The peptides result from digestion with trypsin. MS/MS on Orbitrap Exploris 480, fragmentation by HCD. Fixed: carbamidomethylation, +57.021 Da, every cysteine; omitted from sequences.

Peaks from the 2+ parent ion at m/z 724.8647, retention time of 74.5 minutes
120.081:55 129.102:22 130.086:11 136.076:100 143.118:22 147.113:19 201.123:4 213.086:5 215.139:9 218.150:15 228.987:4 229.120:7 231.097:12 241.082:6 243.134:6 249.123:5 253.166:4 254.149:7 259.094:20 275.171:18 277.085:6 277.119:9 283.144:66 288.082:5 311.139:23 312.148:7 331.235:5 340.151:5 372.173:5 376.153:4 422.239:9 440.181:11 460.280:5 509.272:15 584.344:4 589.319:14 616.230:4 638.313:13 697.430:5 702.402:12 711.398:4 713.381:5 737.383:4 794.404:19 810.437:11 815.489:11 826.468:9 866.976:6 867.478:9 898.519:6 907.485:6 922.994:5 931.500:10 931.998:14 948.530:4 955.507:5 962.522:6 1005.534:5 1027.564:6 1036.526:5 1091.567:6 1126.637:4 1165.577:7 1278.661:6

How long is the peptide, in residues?
It contains 12 residues.

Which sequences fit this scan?
EEVEM[+15.9949]LIEELAK (prob. 99%)

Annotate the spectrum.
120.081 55 none
129.102 22 y1-H2O
130.086 11 y1-NH3
136.076 100 none
143.118 22 none
147.113 19 y1
201.123 4 y2-NH3
213.086 5 none
215.139 9 none
218.150 15 y2
228.987 4 none
229.120 7 none
231.097 12 a2
241.082 6 b2-H2O
243.134 6 none
249.123 5 none
253.166 4 none
254.149 7 none
259.094 20 b2
275.171 18 none
277.085 6 none
277.119 9 none
283.144 66 none
288.082 5 none
311.139 23 none
312.148 7 none
331.235 5 y3
340.151 5 b3-H2O
372.173 5 none
376.153 4 int VEM[+15.9949]
422.239 9 none
440.181 11 none
460.280 5 y4
509.272 15 none
584.344 4 none
589.319 14 y5
616.230 4 b5-H2O
638.313 13 none
697.430 5 none
702.402 12 y6
711.398 4 none
713.381 5 none
737.383 4 none
794.404 19 none
810.437 11 none
815.489 11 y7
826.468 9 none
866.976 6 none
867.478 9 none
898.519 6 none
907.485 6 none
922.994 5 none
931.500 10 none
931.998 14 none
948.530 4 none
955.507 5 none
962.522 6 y8
1005.534 5 none
1027.564 6 y9-CH4SO
1036.526 5 none
1091.567 6 y9
1126.637 4 y10-CH4SO
1165.577 7 none
1278.661 6 none

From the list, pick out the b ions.
b2.

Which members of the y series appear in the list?
y1, y2, y3, y4, y5, y6, y7, y8 and y9.